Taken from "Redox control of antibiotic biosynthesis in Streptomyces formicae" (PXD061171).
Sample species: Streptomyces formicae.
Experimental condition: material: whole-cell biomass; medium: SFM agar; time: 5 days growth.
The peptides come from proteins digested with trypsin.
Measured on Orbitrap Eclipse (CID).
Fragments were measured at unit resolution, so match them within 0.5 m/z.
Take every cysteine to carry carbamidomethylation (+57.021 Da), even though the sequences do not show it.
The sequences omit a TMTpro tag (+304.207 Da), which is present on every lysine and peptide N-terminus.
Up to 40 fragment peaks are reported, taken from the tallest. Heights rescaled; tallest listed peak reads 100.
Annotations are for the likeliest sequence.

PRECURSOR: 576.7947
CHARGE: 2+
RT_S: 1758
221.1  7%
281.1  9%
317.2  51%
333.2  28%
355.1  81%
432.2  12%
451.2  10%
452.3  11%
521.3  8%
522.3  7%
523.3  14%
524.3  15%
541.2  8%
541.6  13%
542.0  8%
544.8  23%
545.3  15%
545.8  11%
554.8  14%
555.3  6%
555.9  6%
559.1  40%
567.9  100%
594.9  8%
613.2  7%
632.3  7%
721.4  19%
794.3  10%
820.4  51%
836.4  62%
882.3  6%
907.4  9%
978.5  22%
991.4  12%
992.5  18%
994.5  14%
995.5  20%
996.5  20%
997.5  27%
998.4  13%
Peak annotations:
y(5)++	281.1
y(3)	317.2
y(4)	432.2
b(2)	521.3
precursor-H2O++	567.9
y(6)	632.3
b(4)	721.4
b(5)	836.4
b(6)	907.4
b(7)	978.5
Peptide call: SEAEDAAR
ID confidence: confident
PTMs: only the fixed ones; Calculated mass: 1151.5743 Da; Precursor mass error: +0.5 ppm; Bond coverage: 6 of 7; Observed mass: 1151.575 Da; Order taken from the database: S1-E2